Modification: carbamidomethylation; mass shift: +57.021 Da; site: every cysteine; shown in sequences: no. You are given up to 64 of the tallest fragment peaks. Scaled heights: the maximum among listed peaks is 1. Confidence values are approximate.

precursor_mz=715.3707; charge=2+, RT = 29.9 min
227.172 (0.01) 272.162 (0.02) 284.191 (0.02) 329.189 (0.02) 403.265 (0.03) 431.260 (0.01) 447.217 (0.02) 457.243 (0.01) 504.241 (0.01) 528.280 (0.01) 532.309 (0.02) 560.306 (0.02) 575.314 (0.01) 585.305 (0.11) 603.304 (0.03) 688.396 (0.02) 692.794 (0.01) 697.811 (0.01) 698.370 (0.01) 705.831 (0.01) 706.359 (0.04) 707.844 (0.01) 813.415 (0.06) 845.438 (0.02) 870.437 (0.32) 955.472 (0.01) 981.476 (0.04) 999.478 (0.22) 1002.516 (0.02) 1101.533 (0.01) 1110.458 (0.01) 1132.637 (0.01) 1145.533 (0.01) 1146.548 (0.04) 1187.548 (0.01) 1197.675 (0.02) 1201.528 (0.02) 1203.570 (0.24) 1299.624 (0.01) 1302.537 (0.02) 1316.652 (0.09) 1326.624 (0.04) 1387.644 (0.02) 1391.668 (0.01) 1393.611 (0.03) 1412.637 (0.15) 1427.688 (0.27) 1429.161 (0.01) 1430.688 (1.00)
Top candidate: LLGFEGVEGAQGPR (prob. 99%)
Theoretical neutral mass: 1428.7361 Da
Precursor mass error: -6.5 ppm
Bond coverage: 10 of 13
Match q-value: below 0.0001
Protein: Proteasome subunit alpha type (PDIGIT_LOCUS1636, A0A9W4U3A6)
Taxon: Periconia digitata
Observed mass: 1428.727 Da
Residues whose order the peaks leave open: V7-E8, G12-R14
Ions assigned: b2 227.172; b3 284.191; y3 329.189; a4 403.265; b4 431.260; int. LGFE 447.217; y4 457.243; y5 528.280; a5 532.309; b5 560.306; y6 585.305; b7-H2O 698.370; p-H2O++ 706.359; y8 813.415; b8 845.438; y9 870.437; b10-H2O 955.472; y10-H2O 981.476; y10 999.478; b11 1101.533; y11 1146.548; y12 1203.570; y13-NH3 1299.624; y13 1316.652

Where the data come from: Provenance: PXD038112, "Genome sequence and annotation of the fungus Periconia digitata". The sample derives from Periconia digitata. Mycelium ground in liquid nitrogen, sequential Tris/NaCl/urea/guanidine extraction, reduction, alkylation, trypsin digestion, C18 cleanup; nanoUHPLC timsTOF Pro PASEF DDA, Aurora C18 column, 57 min gradient. Recorded for this sample: strain: Y3 (CNCM I-4278); material: mycelium. Proteins were digested with trypsin. Data were collected on timsTOF Pro.